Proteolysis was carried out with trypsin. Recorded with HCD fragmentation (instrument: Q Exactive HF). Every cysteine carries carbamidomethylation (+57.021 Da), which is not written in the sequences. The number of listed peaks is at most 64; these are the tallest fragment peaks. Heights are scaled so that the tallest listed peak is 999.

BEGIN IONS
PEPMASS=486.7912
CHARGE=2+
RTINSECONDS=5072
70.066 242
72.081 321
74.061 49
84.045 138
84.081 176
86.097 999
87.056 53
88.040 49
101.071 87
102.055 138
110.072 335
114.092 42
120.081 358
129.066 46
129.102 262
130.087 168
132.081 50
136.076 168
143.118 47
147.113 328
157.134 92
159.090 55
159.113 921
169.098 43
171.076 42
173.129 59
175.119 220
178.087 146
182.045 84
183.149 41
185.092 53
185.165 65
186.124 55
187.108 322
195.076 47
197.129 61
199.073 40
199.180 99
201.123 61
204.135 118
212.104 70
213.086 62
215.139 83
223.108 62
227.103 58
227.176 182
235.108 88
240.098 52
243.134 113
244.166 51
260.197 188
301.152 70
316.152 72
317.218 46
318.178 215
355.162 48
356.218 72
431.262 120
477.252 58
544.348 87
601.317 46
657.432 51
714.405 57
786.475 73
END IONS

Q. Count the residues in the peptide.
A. It has 9 residues.

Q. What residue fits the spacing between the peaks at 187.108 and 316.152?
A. Peak-to-peak difference 129.044; matches glutamate (E), residue mass 129.043.

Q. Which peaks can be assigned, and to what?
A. 147.113: y1, 204.135: y2, 318.178: y3, 431.262: y4, 544.348: y5, 657.432: y6, 786.475: y7, 187.108: b2, 316.152: b3, 129.102: y1-H2O, 130.087: y1-NH3, 186.124: y2-H2O, 301.152: y3-NH3, 169.098: b2-H2O, 159.113: a2, 199.180: internal LL-CO, 215.139: internal EL-CO, 227.176: internal LL, 243.134: internal EL, 356.218: internal ELL, 72.081: immonium V, 84.045: immonium E-H2O, 84.081: immonium K-NH3, 86.097: immonium L/I, 87.056: immonium N, 102.055: immonium E

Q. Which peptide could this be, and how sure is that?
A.
1) SVELLINGK - 0.99

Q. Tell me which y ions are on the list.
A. y1, y2, y3, y4, y5, y6 and y7.

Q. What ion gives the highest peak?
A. That's immonium L/I at m/z 86.097, in other words the immonium ion of leucine or isoleucine.

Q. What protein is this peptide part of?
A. Probable rho GDP-dissociation inhibitor (rhi-1, Q20496, Caenorhabditis elegans), residues 64 to 72 (other genes whose proteins hold it: 1).

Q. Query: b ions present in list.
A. b2 and b3.